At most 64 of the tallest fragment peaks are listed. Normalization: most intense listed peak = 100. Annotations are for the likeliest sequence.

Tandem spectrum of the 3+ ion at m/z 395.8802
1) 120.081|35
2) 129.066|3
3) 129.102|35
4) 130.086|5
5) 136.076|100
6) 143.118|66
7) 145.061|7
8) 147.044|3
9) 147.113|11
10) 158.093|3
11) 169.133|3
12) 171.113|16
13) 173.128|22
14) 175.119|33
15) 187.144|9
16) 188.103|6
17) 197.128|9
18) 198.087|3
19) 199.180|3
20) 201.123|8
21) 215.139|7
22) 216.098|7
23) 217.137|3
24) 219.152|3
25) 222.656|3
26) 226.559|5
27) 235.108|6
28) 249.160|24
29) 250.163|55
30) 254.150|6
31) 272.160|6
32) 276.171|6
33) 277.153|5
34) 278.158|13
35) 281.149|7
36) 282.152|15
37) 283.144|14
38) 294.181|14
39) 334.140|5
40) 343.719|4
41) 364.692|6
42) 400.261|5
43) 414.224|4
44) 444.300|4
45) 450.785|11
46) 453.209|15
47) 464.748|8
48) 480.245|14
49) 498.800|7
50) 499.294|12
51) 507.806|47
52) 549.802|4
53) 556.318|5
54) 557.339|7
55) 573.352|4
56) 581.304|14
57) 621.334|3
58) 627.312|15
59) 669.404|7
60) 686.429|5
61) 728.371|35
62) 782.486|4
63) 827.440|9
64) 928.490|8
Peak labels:
  175.119 y1 +R
  453.209 y3 +YD
  581.304 y4 +K
  728.371 y5 +F
  364.692 y5^2
  827.440 y6 +V
  414.224 y6^2
  928.490 y7 +T
  464.748 y7^2
  549.802 y9^2 +GL
  145.061 b2 +SG
  158.093 y1-NH3
  282.152 y4-H2O^2
  254.150 int GLT-H2O
  272.160 int GLT
  120.081 imm. F
  136.076 imm. Y
Suggested sequence: SGLTVFKYDR
Estimated confidence: 99%
Alternative assignments: n/a
Formula: C54H84N14O16
Calculated mass: 1184.6190 Da
Precursor mass error: -0.2 ppm
Intensity explained: 37%
Protein: Uncharacterized protein (Ferpe_0643, H9UB79)
Protein positions: 334-343
Organism: Fervidobacterium pennivorans
Precursor neutral mass: 1184.619 Da
Order not shown by the fragments: Y8-D9

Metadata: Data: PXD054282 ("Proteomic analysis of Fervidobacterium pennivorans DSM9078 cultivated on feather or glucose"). Organism(s): Fervidobacterium pennivorans DSM 9078. Recorded for this sample: strain: DSM 9078; genome: CP003260. The protein sample was treated with trypsin for digestion. Analysis was carried out on Orbitrap Exploris 480.